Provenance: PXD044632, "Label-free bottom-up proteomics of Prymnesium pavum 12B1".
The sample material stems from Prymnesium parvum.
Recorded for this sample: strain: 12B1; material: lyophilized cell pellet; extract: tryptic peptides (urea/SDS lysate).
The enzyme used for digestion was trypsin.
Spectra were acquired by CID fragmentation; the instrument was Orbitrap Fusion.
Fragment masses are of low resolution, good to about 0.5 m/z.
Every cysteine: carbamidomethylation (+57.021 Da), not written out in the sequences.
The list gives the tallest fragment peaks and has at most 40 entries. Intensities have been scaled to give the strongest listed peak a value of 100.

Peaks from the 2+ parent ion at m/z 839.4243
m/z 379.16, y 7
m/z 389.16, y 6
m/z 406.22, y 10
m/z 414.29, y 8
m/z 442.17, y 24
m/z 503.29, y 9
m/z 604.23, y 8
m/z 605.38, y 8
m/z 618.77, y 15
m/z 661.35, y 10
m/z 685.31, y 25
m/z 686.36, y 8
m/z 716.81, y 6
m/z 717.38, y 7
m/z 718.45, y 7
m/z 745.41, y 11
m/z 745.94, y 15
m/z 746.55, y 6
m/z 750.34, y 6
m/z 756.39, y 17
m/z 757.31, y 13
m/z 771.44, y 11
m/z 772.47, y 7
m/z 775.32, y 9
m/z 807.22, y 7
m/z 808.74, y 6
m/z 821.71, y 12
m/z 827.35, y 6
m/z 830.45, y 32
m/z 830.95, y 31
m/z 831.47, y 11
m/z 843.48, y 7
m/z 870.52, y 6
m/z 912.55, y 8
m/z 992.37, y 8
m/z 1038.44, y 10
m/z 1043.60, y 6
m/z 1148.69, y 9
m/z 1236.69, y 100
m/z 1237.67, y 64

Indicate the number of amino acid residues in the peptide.
Peptide length = 17 residues.

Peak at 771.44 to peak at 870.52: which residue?
The spacing of 99.08 matches valine (V), whose residue mass is 99.07.

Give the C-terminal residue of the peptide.
Lysine (K)

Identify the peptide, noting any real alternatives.
1. STGPVPTMVFSAGLEGK, almost certain, 99%

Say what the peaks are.
1236.69 is y12, 1237.67 is y12 iso1, 830.45 is precursor-H2O++, 442.17 is b5, 618.77 is y12++, 745.41 is y15++, 771.44 is b8, 1038.44 is y10, 661.35 is y7, 503.29 is y5, 414.29 is a5, 772.47 is b8 iso1, 870.52 is b9, 716.81 is y14++

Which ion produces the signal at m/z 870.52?
At m/z 870.52 the ion is b9, which denotes the first 9 residues (STGPVPTMV), charge 1+.

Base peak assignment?
The identity of the m/z 1236.69 peak is y12: the last 12 residues (PTMVFSAGLEGK), charge 1+.

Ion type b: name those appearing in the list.
b5, b8 and b9.